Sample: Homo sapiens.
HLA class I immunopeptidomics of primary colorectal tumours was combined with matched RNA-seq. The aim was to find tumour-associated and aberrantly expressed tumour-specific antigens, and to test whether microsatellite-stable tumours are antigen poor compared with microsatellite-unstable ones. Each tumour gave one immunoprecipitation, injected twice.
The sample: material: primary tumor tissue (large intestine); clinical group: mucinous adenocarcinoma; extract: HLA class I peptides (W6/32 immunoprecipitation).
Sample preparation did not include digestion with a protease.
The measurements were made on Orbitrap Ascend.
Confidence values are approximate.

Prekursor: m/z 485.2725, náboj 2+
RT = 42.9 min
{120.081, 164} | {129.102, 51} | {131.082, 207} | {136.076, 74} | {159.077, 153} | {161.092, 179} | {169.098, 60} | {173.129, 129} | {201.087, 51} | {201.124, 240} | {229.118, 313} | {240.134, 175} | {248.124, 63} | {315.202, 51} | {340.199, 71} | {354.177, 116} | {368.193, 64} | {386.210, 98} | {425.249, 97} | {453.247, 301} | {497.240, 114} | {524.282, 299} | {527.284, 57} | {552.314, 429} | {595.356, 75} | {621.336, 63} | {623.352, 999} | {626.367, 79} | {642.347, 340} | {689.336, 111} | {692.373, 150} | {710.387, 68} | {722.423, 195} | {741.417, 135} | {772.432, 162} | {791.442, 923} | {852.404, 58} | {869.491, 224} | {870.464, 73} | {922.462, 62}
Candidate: VPAGGAVAVSAA
ID confidence: 99%
Next best: -
PTMs: none; Chemical formula: C42H72N12O14; Intensity explained: 53%; Bond coverage: 6 of 11; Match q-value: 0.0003; From protein: Large ribosomal subunit protein P2 (RPLP2, P05387); Residues: 65-76; Taxon: Homo sapiens; Neutral mass: 968.530 Da
Assignments: int(SA-CO) at 131.082, int(SA) at 159.077, y2 at 161.092, int(PA) at 169.098, y3 at 248.124, int(PAGGA) at 354.177, a6 at 425.249, b6 at 453.247, b7 at 552.314, a8 at 595.356, b8 at 623.352, b9 at 722.423, b10-H2O at 791.442, y11 at 870.464